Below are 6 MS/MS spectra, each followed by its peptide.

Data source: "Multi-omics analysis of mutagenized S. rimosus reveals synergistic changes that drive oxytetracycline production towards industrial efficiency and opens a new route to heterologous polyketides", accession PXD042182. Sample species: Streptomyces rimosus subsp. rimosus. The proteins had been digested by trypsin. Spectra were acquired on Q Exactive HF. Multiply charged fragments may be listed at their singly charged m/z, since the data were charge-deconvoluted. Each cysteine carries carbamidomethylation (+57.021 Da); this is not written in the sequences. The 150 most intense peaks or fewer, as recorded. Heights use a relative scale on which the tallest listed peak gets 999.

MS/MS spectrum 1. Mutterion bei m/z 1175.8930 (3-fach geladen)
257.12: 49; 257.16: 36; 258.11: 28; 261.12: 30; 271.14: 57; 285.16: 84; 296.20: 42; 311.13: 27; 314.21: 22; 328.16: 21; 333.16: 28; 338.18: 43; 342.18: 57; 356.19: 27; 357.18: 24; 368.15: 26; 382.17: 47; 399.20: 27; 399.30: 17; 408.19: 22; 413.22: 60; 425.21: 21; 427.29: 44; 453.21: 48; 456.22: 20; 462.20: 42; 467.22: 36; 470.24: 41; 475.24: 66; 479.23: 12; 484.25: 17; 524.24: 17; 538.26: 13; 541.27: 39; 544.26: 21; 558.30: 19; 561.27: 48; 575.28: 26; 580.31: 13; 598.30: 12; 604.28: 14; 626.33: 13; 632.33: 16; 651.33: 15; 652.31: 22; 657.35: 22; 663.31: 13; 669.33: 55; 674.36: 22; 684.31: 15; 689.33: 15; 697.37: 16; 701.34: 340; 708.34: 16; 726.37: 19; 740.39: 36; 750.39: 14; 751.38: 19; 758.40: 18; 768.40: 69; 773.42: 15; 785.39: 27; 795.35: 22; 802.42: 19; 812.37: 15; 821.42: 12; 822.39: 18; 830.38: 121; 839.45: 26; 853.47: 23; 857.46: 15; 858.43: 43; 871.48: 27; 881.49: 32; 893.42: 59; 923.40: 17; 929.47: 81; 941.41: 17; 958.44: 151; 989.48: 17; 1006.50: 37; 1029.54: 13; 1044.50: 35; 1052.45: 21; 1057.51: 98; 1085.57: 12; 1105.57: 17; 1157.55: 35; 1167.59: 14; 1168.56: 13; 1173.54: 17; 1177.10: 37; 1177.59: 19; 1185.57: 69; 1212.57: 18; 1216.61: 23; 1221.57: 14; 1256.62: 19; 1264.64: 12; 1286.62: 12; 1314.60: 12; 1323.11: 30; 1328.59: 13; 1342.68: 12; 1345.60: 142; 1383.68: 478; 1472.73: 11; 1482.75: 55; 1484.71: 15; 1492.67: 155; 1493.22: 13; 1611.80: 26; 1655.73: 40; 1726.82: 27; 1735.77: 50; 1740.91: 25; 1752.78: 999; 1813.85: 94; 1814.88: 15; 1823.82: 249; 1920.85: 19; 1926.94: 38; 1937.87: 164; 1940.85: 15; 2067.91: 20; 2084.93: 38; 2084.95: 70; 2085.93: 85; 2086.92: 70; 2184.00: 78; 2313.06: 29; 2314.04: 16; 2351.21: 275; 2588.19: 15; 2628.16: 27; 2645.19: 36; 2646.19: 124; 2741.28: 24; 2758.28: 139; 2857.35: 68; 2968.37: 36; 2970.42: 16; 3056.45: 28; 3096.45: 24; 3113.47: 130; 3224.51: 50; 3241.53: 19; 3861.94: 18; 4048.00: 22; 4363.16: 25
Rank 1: AAAAQGAQVIGFQEVFNAPYFCQVQEPEHYR (confidence 99%)
Matched intensity: 61% | Precursor neutral mass: 3524.657 Da | Order not fixed by the main ion series: Y30-R31
Fragment matches: 338.18 is y2 | 475.24 is y3 | 604.28 is y4 | 701.34 is y5 | 830.38 is y6 | 958.44 is y7 | 1057.51 is y8 | 1185.57 is y9 | 1345.60 is y10 | 1492.67 is y11 | 1655.73 is y12 | 1752.78 is y13 | 1823.82 is y14 | 1937.87 is y15 | 2084.93 is y16 | 2184.00 is y17 | 2313.06 is y18 | 2588.19 is y20 | 2645.19 is y21 | 1323.11 is y21^2+ | 2758.28 is y22 | 2857.35 is y23 | 1493.22 is y24^2+ | 3056.45 is y25 | 3113.47 is y26 | 3241.53 is y27 | 285.16 is b4 | 413.22 is b5 | 470.24 is b6 | 541.27 is b7 | 669.33 is b8 | 768.40 is b9 | 881.49 is b10 | 1085.57 is b12 | 1342.68 is b14 | 684.31 is y5-NH3 | 812.37 is y6-H2O | 941.41 is y7-NH3 | 1735.77 is y13-NH3 | 1920.85 is y15-NH3 | 2067.91 is y16-NH3 | 2628.16 is y21-NH3 | 1314.60 is y21-NH3^2+ | 2968.37 is y24-NH3 | 3096.45 is y26-NH3 | 3224.51 is y27-NH3 | 453.21 is b6-NH3 | 524.24 is b7-NH3 | 651.33 is b8-H2O | 652.31 is b8-NH3 | 750.39 is b9-H2O | 751.38 is b9-NH3 | 258.11 is int QE | 271.14 is int AAQ | 328.16 is int AAQG | 333.16 is int GFQ | 342.18 is int AAAQ | 356.19 is int QVQ | 357.18 is int QEV | 408.19 is int PYF | 462.20 is int GFQE | 479.23 is int APYF | 795.35 is int PYFCQV | 2085.93 is y16 iso1 | 2086.92 is y16 iso2

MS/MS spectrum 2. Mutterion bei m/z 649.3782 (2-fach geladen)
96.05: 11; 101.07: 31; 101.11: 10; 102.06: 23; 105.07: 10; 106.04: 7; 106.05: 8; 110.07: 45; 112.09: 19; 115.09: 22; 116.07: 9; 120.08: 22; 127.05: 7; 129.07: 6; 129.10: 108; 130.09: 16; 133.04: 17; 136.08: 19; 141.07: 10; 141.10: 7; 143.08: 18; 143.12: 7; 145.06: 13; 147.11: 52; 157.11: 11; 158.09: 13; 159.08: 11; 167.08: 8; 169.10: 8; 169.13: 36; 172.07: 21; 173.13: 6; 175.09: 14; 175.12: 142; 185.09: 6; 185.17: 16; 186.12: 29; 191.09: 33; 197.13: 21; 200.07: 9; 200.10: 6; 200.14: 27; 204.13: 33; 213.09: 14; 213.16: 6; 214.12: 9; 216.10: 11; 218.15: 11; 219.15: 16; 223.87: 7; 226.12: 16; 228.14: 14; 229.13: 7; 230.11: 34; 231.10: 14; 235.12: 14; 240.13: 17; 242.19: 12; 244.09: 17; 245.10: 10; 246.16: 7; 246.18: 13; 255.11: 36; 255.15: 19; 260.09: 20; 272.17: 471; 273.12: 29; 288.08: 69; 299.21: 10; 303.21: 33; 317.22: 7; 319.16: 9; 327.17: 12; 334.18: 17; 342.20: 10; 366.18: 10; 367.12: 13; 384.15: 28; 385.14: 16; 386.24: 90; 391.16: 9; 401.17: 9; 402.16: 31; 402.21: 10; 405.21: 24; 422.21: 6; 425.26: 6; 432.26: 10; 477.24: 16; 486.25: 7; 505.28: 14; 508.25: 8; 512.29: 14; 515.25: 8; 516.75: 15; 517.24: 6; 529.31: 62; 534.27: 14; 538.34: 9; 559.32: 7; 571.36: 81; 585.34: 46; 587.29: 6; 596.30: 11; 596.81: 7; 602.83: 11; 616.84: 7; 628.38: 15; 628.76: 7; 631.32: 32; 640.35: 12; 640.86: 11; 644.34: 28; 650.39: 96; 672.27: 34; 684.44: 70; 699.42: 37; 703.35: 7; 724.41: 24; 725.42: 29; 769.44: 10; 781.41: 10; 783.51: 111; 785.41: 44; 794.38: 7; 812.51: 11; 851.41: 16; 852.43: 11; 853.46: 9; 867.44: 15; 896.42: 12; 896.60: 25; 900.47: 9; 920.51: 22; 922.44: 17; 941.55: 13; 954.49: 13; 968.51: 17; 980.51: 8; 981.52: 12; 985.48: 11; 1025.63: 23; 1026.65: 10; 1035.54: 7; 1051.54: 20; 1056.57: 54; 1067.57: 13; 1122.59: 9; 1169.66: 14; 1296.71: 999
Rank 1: KLDELAVPEKR (confidence 90%)
Matched intensity: 13% | Precursor neutral mass: 1296.742 Da | Order not fixed by the main ion series: none
Fragment matches: 175.12 is y1 | 303.21 is y2 | 432.26 is y3 | 529.31 is y4 | 628.38 is y5 | 699.42 is y6 | 812.51 is y7 | 941.55 is y8 | 1056.57 is y9 | 1169.66 is y10 | 585.34 is y10^2+ | 242.19 is b2 | 486.25 is b4 | 769.44 is b7 | 157.11 is y1-H2O | 158.09 is y1-NH3 | 512.29 is y4-NH3 | 101.11 is a1 | 640.86 is precursor-NH3^2+ | 102.06 is imm(E) | 112.09 is imm(R-NH3)
Another precursor seems to contribute: NGTEIVIGKPAAK, 2+, precursor 649.38. Ions: 147.11 is y1 | 172.07 is b2 | 218.15 is y2 | 273.12 is b3 | 386.24 is y4 | 402.16 is b4 | 571.36 is y6 | 684.44 is y7 | 783.51 is y8 | 896.60 is y9

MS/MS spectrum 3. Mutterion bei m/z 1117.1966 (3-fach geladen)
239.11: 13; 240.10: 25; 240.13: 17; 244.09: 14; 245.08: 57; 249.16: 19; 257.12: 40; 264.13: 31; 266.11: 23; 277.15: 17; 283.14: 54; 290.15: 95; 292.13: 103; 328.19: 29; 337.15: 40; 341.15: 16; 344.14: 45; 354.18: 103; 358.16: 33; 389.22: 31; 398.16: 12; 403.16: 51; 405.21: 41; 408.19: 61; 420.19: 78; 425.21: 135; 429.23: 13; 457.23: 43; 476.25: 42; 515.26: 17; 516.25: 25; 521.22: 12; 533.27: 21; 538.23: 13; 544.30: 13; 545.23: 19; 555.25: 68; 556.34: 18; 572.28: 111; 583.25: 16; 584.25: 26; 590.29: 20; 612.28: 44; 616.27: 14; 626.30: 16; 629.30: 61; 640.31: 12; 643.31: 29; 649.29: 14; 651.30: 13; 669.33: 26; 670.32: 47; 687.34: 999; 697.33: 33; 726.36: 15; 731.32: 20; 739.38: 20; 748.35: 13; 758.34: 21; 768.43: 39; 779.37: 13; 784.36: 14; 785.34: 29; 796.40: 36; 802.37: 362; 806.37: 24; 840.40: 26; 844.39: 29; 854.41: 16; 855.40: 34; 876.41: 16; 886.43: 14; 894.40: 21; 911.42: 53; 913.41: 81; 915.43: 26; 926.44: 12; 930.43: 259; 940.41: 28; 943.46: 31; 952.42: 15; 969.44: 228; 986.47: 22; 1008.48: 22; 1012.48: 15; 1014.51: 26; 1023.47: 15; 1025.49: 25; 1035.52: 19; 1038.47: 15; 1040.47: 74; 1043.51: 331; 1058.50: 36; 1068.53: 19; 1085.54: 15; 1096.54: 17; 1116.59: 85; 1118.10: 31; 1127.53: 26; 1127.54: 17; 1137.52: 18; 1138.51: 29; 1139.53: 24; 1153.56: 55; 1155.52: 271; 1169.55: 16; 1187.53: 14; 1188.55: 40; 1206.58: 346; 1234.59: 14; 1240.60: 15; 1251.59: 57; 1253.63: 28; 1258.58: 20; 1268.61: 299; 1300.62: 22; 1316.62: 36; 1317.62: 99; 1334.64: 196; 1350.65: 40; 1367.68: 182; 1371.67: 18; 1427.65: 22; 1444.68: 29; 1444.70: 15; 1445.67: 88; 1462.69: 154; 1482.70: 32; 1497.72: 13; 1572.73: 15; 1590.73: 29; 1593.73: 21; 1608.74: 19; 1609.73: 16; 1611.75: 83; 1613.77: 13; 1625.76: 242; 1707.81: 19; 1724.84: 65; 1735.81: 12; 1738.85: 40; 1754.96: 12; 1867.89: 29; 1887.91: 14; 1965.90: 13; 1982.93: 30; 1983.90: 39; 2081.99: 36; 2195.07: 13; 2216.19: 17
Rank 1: NPAAAFGPNEWLVDEIYQQYLQDPNSVDR (confidence 99%)
Matched intensity: 79% | Precursor neutral mass: 3348.568 Da | Order not fixed by the main ion series: N1-A3, D28-R29
Fragment matches: 290.15 is y2 | 389.22 is y3 | 476.25 is y4 | 590.29 is y5 | 687.34 is y6 | 802.37 is y7 | 930.43 is y8 | 1043.51 is y9 | 1206.58 is y10 | 1334.64 is y11 | 1462.69 is y12 | 1625.76 is y13 | 1738.85 is y14 | 1867.89 is y15 | 2081.99 is y17 | 2195.07 is y18 | 283.14 is b3 | 354.18 is b4 | 425.21 is b5 | 572.28 is b6 | 629.30 is b7 | 726.36 is b8 | 840.40 is b9 | 969.44 is b10 | 1155.52 is b11 | 1268.61 is b12 | 1367.68 is b13 | 1482.70 is b14 | 1611.75 is b15 | 1724.84 is b16 | 1887.91 is b17 | 669.33 is y6-H2O | 670.32 is y6-NH3 | 784.36 is y7-H2O | 785.34 is y7-NH3 | 913.41 is y8-NH3 | 1316.62 is y11-H2O | 1317.62 is y11-NH3 | 1444.68 is y12-H2O | 1445.67 is y12-NH3 | 1608.74 is y13-NH3 | 1965.90 is y16-NH3 | 266.11 is b3-NH3 | 337.15 is b4-NH3 | 408.19 is b5-NH3 | 555.25 is b6-NH3 | 612.28 is b7-NH3 | 952.42 is b10-NH3 | 1137.52 is b11-H2O | 1138.51 is b11-NH3 | 1251.59 is b12-NH3 | 1350.65 is b13-NH3 | 1593.73 is b15-H2O | 1707.81 is b16-NH3 | 1127.53 is a11 | 240.13 is int PAA | 244.09 is int NE | 245.08 is int DE | 249.16 is int IY-CO | 257.12 is int QQ | 277.15 is int IY | 292.13 is int YQ | 328.19 is int LVD | 341.15 is int PNE | 344.14 is int VDE | 358.16 is int DEI | 405.21 is int IYQ | 420.19 is int YQQ | 457.23 is int LVDE | 515.26 is int PAAAFG | 521.22 is int DEIY | 533.27 is int IYQQ | 583.25 is int YQQY | 640.31 is int PNEWL | 739.38 is int PNEWLV | 1609.73 is y13-NH3 iso1

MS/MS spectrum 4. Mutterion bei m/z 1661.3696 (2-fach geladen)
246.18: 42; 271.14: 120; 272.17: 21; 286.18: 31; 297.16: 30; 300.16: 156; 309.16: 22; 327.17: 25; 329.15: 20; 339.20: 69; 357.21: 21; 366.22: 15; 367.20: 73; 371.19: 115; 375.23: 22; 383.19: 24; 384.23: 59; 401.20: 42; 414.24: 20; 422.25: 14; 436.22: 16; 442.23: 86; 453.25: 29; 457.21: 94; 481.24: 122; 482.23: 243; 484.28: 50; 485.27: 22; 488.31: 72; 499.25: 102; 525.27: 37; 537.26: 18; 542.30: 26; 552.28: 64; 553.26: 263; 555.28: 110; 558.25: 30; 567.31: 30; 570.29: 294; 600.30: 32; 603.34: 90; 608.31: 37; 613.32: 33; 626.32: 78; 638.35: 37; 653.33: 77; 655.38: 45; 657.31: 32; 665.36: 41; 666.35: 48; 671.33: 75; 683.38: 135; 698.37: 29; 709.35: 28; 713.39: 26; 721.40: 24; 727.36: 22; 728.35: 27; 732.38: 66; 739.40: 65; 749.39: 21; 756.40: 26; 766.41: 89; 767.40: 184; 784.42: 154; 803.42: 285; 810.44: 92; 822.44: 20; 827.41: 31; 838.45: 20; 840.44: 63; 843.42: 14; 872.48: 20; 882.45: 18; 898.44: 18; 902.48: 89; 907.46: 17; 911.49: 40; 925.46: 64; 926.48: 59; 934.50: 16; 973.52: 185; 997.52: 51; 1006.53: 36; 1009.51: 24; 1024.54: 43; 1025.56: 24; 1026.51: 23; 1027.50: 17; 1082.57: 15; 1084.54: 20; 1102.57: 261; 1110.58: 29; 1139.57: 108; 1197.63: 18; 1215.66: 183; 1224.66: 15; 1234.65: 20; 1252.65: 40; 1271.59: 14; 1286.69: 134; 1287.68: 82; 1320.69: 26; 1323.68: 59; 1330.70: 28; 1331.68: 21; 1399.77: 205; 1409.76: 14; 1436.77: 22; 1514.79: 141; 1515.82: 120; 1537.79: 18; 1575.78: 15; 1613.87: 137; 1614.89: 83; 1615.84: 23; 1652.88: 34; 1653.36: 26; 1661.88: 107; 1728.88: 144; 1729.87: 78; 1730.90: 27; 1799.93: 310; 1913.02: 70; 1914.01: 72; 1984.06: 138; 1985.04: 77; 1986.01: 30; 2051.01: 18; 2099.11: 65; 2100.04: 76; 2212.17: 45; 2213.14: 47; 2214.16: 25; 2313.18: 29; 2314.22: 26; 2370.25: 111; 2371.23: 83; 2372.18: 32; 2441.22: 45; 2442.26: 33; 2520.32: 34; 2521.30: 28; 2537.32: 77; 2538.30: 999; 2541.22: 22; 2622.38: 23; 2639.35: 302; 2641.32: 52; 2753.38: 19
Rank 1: QAALDAITPAGTLDALADVDLAIEAVAEDLEVK (confidence 99%)
Matched intensity: 64% | Precursor neutral mass: 3320.725 Da | Order not fixed by the main ion series: Q1-A3, P9-A10, G11-T12, L13-D14, V32-K33
Fragment matches: 246.18 is y2 | 375.23 is y3 | 488.31 is y4 | 603.34 is y5 | 732.38 is y6 | 803.42 is y7 | 902.48 is y8 | 973.52 is y9 | 1102.57 is y10 | 1215.66 is y11 | 1286.69 is y12 | 1399.77 is y13 | 1514.79 is y14 | 1613.87 is y15 | 1728.88 is y16 | 1799.93 is y17 | 1913.02 is y18 | 1984.06 is y19 | 2212.17 is y21 | 2370.25 is y23 | 2538.30 is y25 | 2639.35 is y26 | 271.14 is b3 | 384.23 is b4 | 499.25 is b5 | 570.29 is b6 | 683.38 is b7 | 784.42 is b8 | 1110.58 is b12 | 357.21 is y3-H2O | 1197.63 is y11-H2O | 2520.32 is y25-H2O | 2622.38 is y26-NH3 | 366.22 is b4-H2O | 367.20 is b4-NH3 | 481.24 is b5-H2O | 482.23 is b5-NH3 | 552.28 is b6-H2O | 553.26 is b6-NH3 | 665.36 is b7-H2O | 666.35 is b7-NH3 | 766.41 is b8-H2O | 767.40 is b8-NH3 | 934.50 is b10-H2O | 1320.69 is b14-H2O | 542.30 is a6 | 655.38 is a7 | 286.18 is int AIT | 300.16 is int ALD | 327.17 is int TPAG | 371.19 is int AALD | 401.20 is int DAIT | 555.28 is int PAGTLD | 1914.01 is y18 iso1

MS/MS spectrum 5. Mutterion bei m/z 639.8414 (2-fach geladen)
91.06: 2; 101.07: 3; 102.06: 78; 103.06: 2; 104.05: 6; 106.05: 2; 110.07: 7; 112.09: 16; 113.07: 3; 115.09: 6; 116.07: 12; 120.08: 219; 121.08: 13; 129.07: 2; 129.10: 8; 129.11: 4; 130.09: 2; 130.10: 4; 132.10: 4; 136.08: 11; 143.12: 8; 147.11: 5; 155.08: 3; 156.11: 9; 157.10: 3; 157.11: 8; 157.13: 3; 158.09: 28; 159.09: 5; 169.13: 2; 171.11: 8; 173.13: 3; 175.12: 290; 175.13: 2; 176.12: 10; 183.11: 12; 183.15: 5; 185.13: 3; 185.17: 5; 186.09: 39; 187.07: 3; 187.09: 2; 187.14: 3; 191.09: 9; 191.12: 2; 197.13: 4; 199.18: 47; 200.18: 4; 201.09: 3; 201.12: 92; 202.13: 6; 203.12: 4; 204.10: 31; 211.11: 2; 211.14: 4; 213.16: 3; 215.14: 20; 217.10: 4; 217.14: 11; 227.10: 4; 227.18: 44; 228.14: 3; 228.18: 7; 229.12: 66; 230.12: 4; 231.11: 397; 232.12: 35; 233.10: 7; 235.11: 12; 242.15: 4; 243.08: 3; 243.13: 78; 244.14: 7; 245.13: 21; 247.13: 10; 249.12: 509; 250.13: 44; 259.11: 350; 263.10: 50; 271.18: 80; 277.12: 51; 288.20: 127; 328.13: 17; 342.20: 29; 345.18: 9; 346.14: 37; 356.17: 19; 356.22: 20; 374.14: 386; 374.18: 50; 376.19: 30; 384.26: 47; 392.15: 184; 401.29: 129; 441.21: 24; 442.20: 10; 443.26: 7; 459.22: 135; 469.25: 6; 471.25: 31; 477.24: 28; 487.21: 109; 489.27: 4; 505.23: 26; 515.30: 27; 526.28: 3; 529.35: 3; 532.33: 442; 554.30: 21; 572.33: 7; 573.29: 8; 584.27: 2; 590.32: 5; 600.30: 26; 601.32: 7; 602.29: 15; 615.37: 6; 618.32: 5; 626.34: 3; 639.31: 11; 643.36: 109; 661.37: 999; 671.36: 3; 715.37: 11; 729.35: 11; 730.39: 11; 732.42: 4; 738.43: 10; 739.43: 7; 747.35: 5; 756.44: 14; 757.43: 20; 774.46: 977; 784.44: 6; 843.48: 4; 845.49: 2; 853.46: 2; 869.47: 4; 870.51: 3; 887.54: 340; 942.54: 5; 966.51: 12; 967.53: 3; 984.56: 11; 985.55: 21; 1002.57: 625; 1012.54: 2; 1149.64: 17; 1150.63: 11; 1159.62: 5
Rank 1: EFDLLEMLLR (confidence 99%)
Matched intensity: 85% | Precursor neutral mass: 1277.668 Da | Order not fixed by the main ion series: none
Fragment matches: 175.12 is y1 | 288.20 is y2 | 401.29 is y3 | 532.33 is y4 | 661.37 is y5 | 774.46 is y6 | 887.54 is y7 | 1002.57 is y8 | 1149.64 is y9 | 277.12 is b2 | 392.15 is b3 | 505.23 is b4 | 618.32 is b5 | 747.35 is b6 | 157.11 is y1-H2O | 158.09 is y1-NH3 | 271.18 is y2-NH3 | 384.26 is y3-NH3 | 515.30 is y4-NH3 | 643.36 is y5-H2O | 756.44 is y6-H2O | 757.43 is y6-NH3 | 870.51 is y7-NH3 | 984.56 is y8-H2O | 985.55 is y8-NH3 | 259.11 is b2-H2O | 374.14 is b3-H2O | 600.30 is b5-H2O | 729.35 is b6-H2O | 102.06 is a1 | 249.12 is a2 | 477.24 is a4 | 590.32 is a5 | 199.18 is int LL-CO | 201.12 is int DL-CO | 215.14 is int LE-CO | 217.14 is int ML-CO | 227.18 is int LL | 229.12 is int DL | 235.11 is int FD-CO | 243.13 is int LE | 245.13 is int ML | 263.10 is int FD | 342.20 is int DLL | 356.17 is int LEM-H2O | 356.22 is int LLE | 374.18 is int LEM | 376.19 is int FDL | 471.25 is int DLLE | 489.27 is int FDLL | 104.05 is imm(M) | 112.09 is imm(R-NH3) | 120.08 is imm(F) | 129.11 is imm(R) | 103.06 is a1 iso1 | 121.08 is imm(F) iso1 | 176.12 is y1 iso1 | 200.18 is int LL-CO iso1 | 202.13 is int DL-CO iso1 | 230.12 is int DL iso1 | 244.14 is int LE iso1 | 250.13 is a2 iso1

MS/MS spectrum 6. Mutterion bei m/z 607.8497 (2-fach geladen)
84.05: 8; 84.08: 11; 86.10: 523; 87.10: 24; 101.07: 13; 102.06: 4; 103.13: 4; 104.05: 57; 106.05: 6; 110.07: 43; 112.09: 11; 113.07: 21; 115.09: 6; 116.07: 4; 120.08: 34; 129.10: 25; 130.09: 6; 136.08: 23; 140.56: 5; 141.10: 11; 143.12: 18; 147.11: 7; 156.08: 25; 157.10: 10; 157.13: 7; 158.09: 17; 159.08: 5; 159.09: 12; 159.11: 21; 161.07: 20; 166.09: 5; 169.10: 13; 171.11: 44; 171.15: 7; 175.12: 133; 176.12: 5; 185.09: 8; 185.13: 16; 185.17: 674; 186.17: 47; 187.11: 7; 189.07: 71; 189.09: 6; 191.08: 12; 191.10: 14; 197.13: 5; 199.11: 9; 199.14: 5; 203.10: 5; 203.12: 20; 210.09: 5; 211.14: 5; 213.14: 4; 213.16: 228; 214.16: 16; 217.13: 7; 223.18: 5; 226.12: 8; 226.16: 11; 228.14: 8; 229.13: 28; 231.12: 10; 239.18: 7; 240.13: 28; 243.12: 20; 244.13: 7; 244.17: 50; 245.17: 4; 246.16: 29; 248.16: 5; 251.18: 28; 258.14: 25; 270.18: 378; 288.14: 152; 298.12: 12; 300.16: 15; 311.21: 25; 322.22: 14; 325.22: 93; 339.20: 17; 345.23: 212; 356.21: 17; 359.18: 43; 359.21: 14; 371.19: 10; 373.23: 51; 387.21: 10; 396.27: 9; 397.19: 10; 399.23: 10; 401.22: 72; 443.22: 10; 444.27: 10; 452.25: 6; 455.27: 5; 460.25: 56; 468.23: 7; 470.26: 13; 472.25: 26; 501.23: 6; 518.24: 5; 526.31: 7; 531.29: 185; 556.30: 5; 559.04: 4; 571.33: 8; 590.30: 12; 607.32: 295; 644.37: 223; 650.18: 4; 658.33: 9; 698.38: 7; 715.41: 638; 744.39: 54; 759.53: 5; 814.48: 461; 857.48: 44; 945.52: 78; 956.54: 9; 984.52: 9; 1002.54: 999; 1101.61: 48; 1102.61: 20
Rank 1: LVGMVALADVAR (confidence 99%)
Matched intensity: 81% | Precursor neutral mass: 1213.685 Da | Order not fixed by the main ion series: none
Fragment matches: 175.12 is y1 | 246.16 is y2 | 345.23 is y3 | 460.25 is y4 | 531.29 is y5 | 644.37 is y6 | 715.41 is y7 | 814.48 is y8 | 945.52 is y9 | 1002.54 is y10 | 1101.61 is y11 | 213.16 is b2 | 270.18 is b3 | 401.22 is b4 | 571.33 is b6 | 158.09 is y1-NH3 | 229.13 is y2-NH3 | 443.22 is y4-NH3 | 698.38 is y7-NH3 | 399.23 is y8-NH3^2+ | 984.52 is y10-H2O | 185.17 is a2 | 373.23 is a4 | 129.10 is int VG-CO | 143.12 is int VA-CO | 157.10 is int VG | 157.13 is int AL-CO | 161.07 is int GM-CO | 171.11 is int VA | 185.13 is int AL | 189.07 is int GM | 203.12 is int MV-CO | 231.12 is int MV | 288.14 is int VGM | 300.16 is int LAD | 359.18 is int GMVA | 371.19 is int ALAD | 387.21 is int VGMV | 86.10 is imm(L/I) | 104.05 is imm(M) | 112.09 is imm(R-NH3) | 87.10 is imm(L/I) iso1 | 176.12 is y1 iso1 | 186.17 is a2 iso1 | 214.16 is b2 iso1